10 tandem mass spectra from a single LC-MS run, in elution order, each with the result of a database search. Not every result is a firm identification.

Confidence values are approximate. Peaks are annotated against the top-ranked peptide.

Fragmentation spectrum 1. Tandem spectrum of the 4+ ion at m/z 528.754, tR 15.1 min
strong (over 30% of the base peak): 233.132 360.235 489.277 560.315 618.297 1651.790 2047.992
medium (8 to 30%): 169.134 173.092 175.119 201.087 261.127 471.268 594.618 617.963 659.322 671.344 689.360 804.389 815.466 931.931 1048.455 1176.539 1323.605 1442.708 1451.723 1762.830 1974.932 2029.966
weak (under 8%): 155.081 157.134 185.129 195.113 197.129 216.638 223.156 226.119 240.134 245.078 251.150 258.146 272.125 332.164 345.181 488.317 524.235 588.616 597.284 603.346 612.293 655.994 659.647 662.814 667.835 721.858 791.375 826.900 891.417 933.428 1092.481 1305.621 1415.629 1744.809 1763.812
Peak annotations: no ion series assigned
Peptide: no reliable match

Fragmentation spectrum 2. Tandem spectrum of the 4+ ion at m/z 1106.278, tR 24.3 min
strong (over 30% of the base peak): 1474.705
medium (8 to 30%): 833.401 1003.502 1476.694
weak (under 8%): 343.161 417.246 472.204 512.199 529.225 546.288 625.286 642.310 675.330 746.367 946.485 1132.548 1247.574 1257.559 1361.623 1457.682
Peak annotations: 529.23: internal-PSQTD, 946.49: y9, 1457.68: y27 2+, 1474.71: y14
Peptide: STRVDYQGC(cam)QQGKEVVWVIHGGDHNPSQTDPGSNTPFAPR
Confidence: 40%

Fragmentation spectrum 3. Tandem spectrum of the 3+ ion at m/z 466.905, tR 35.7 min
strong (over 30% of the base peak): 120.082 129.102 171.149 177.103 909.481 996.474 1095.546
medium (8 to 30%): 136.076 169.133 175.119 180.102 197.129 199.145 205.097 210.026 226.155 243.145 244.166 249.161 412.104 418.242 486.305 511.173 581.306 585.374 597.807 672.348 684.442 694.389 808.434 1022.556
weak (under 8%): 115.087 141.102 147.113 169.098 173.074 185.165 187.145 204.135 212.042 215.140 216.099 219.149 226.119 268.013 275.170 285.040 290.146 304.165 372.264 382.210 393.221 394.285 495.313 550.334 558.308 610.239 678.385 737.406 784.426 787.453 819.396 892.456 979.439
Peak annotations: no ion series assigned
Peptide: not identified
Some peaks fit a peptide that may have been co-isolated: APKPVGQYITNIYKDR, charge 4, m/z 466.51; its peaks: 169.10: b2, 175.12: y1, 290.15: y2, 418.24: y3, 550.33: b6, 581.31: y4, 694.39: y5, 808.43: y6, 909.48: y7, 1022.56: y8

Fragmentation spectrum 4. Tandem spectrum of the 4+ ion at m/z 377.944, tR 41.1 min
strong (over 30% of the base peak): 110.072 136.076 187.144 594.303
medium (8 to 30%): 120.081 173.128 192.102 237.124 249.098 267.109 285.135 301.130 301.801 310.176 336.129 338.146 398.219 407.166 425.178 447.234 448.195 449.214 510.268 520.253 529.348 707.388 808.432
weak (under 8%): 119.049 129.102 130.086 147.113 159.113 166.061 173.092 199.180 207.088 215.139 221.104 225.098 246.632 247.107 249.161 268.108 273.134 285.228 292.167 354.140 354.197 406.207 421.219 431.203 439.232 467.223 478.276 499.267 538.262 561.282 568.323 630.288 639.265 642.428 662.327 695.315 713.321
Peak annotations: no ion series assigned
Peptide: unidentified

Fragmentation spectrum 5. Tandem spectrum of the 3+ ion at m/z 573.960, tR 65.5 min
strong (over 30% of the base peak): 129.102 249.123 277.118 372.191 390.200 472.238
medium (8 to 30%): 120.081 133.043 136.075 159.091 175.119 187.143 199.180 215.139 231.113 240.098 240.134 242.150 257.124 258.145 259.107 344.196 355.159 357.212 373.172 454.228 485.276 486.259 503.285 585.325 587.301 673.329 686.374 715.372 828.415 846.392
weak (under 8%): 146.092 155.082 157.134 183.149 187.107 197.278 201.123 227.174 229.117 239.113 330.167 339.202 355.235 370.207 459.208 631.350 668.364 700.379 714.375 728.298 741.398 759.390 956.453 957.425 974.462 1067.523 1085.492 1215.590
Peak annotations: no ion series assigned
Peptide: not identified

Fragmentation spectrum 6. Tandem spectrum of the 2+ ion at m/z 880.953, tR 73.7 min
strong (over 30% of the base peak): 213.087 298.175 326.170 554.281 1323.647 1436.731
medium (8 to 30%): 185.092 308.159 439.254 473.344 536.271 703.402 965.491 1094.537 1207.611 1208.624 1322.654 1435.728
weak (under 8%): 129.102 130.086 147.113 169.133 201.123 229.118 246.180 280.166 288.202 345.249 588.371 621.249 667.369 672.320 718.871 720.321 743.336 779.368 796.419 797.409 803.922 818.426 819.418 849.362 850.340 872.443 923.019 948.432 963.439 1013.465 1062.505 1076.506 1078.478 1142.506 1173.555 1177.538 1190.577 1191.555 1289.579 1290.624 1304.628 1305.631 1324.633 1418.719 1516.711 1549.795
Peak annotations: no ion series assigned
Peptide: unassigned

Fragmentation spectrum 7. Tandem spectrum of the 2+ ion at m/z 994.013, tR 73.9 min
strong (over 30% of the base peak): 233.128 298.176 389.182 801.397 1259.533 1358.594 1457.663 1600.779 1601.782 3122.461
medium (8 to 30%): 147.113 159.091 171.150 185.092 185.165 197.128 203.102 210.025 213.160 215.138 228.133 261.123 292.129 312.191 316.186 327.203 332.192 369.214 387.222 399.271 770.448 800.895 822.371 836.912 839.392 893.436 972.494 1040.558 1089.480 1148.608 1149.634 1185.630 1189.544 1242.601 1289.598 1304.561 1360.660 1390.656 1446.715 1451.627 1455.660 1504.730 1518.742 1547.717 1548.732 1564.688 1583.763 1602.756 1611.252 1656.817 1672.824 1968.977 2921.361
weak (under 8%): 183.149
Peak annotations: no ion series assigned
Peptide: not identified

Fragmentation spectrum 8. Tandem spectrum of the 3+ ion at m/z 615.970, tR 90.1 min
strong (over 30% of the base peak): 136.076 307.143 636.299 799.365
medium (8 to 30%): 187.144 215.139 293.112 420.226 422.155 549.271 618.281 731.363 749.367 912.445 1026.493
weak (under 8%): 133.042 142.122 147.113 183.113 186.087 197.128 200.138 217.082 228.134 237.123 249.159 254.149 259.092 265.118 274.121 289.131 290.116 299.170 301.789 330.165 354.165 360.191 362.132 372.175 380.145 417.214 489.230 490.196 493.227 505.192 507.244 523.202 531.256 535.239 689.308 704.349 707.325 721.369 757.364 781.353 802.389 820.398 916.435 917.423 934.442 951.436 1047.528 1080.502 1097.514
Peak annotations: no ion series assigned
Peptide: unknown

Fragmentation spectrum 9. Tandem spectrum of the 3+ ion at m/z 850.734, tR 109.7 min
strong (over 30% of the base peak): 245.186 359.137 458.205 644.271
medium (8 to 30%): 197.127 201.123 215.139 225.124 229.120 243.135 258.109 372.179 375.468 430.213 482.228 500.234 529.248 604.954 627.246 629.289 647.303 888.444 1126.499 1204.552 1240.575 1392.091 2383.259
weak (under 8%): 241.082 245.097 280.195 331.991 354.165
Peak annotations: no ion series assigned
Peptide: unassigned

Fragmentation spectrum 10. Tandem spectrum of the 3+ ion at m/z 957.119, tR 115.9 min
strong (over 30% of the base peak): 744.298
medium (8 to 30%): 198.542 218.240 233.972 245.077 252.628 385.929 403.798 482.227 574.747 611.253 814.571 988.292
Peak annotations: no ion series assigned
Peptide: unassigned

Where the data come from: Organism of origin: Sordaria macrospora. The sample: strain: R19027 (wild type); genotype: wild type; genome: PRJNA391581; material: mycelium; time: 7 days; medium: BMM liquid medium; method: trypsin digestion, pH 8. Cleaved with trypsin.